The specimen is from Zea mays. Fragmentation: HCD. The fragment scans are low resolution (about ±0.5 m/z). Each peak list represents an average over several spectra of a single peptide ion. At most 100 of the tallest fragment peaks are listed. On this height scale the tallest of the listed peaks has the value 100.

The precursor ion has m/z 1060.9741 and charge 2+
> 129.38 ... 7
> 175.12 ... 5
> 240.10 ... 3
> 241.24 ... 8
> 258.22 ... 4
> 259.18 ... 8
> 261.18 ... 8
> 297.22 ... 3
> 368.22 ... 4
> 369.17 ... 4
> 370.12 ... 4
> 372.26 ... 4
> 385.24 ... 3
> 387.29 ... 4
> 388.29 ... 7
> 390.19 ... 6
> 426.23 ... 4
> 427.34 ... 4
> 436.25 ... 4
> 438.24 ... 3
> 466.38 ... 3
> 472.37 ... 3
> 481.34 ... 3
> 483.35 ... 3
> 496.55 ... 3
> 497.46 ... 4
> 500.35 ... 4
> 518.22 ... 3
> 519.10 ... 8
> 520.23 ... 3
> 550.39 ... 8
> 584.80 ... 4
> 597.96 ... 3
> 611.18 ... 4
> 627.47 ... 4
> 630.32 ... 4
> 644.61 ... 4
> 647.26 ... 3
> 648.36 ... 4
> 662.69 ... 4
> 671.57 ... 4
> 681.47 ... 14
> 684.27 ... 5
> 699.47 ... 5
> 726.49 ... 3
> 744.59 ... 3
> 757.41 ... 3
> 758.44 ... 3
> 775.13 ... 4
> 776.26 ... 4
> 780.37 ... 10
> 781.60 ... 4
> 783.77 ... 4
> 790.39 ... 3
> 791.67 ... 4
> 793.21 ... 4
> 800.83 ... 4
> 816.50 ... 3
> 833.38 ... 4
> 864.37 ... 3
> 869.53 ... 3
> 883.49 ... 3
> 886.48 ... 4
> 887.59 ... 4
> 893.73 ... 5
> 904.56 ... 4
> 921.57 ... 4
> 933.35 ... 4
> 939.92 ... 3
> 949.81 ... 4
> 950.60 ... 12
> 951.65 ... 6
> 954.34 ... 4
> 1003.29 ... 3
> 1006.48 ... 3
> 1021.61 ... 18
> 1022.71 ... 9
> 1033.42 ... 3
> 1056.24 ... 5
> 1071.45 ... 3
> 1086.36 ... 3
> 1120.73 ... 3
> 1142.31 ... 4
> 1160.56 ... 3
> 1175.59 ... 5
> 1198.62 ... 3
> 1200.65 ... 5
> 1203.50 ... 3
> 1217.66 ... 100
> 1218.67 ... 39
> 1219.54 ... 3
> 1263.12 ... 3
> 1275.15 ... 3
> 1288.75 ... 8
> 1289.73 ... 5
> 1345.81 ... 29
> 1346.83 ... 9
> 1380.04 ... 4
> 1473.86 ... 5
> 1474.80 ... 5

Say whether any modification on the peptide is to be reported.
Yes, namely carbamidomethylation on C18.

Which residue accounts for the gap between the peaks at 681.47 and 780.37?
Between the peaks lies a gap of 98.90, matching valine (V), for which the residue mass is 99.07.

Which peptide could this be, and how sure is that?
MEEEEQGAPVAGLVMNTC(+57.02)R
Match confidence: near certain, 99%
Runners-up: -

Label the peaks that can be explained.
1217.66: y11+
1218.67: y11+ 13C
1345.81: y13+
1021.61: y9+
681.47: y5+
950.60: y8+
780.37: y6+
1346.83: y13+ 13C
1022.71: y9+ 13C
261.18: b2+
519.10: b4+
1288.75: y12+
550.39: y4+
390.19: b3+
951.65: y8+ 13C
175.12: y1+
1289.73: y12+ 13C
1474.80: y14+ 13C
1473.86: y14+
904.56: b8+
776.26: b6+
648.36: b5+
630.32: b5-H2O+
833.38: b7+
372.26: b3-H2O+
436.25: y3+
886.48: b8-H2O+
1120.73: y10+
520.23: b4+ 13C
816.50: b7-NH3+

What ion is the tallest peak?
The ion y11+ gives the peak at m/z 1217.66; it corresponds to the last 11 residues (PVAGLVMNTCR), charge 1+.

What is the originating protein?
Cis-zeatin O-glucosyltransferase 1 (CISZOG1, Q93XP7), residues 192 to 210; number of other genes with the same peptide: 1.

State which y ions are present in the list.
y1, y3, y4, y5, y6, y8, y9, y10, y11, y12, y13 and y14.